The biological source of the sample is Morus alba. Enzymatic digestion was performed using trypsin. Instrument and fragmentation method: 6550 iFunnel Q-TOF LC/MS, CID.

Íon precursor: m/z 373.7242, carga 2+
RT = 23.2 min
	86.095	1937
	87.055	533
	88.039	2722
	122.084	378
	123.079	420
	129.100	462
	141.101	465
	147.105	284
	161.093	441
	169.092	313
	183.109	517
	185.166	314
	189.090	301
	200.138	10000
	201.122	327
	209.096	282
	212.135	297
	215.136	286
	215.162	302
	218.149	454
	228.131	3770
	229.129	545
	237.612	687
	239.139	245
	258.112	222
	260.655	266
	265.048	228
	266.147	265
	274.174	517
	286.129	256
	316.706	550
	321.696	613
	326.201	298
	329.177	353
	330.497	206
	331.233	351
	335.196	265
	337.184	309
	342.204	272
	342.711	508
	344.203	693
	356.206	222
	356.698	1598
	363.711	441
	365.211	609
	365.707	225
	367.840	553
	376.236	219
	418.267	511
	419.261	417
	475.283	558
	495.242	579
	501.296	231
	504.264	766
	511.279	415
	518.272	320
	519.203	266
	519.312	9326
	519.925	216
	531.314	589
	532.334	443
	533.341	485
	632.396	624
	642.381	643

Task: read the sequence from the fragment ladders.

In neutral form, the 2+ precursor at m/z 373.7242 has a mass of 745.434 Da.

y-ion series, C-terminus onward, starting at 19.018 (water plus a proton):
y2 218.149: +199.131 = perhaps A + K (order unknown)
y3 331.233: +113.084 = L/I
y4 418.267: +87.034 = S
y5 519.312: +101.045 = T
y6 632.396: +113.084 = L/I
From the last y ion to the whole peptide (MH+): 114.05 = N

From a start of one proton (1.007), the b ions read from the N-terminal end:
b2 228.131: +227.124 = perhaps A + R, or L/I + N, or Q + V (order unknown)
b3 329.177: +101.046 = T

Combined: NLTSL[199.131]. These steps give only the mass of each gap. Mass does not tell L from I, so L stands for either.

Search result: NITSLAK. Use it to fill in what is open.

- AK: calculated 199.132, observed 199.131
Peptide mass: 745.433 Da (calculated).

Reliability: probable
Explained peaks: 200.138 = a2, 519.312 = y5, 228.131 = b2, 86.095 = imm(L/I), 632.396 = y6, 365.211 = precursor-NH3 2+, 316.706 = y6 2+, 87.055 = a1, 418.267 = y4, 129.100 = y1-H2O, 218.149 = y2, 511.279 = b5-H2O, 329.177 = b3, 331.233 = y3, 201.122 = y2-NH3, 501.296 = y5-H2O